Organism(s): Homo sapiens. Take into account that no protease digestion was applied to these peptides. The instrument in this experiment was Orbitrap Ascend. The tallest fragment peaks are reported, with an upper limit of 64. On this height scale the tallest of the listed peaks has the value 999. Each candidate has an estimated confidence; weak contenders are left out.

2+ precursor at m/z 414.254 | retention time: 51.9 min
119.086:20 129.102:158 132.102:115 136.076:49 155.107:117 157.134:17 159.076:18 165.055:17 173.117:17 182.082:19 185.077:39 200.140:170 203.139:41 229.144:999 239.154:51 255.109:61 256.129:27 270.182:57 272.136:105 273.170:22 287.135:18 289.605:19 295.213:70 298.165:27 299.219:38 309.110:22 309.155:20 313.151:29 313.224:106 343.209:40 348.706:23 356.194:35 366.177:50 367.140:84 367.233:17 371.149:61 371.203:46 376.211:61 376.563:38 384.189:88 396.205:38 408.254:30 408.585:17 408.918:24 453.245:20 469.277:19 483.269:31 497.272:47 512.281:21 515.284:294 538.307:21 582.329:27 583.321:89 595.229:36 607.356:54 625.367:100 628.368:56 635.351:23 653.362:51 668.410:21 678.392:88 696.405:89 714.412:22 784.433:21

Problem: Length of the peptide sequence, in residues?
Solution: It has 9 residues.

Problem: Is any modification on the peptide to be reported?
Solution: Modifications to report: none.

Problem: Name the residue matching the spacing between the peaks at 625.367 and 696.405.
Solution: Measured gap 71.038 versus residue mass 71.037: a match to alanine (A).

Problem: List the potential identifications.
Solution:
- AKIPGTGAL - 95%

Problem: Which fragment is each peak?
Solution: 132.102 y1; 200.140 b2; 203.139 y2; 256.129 internal PGT; 287.135 internal GTGA; 295.213 b3-H2O; 313.151 internal PGTG; 313.224 b3; 348.706 b8++; 384.189 internal PGTGA; 497.272 y6-H2O; 515.284 y6; 607.356 b7-H2O; 625.367 b7; 628.368 y7; 668.410 a8; 678.392 b8-H2O; 696.405 b8

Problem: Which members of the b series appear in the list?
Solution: b2, b3, b7 and b8.

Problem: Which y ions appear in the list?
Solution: y1, y2, y6 and y7.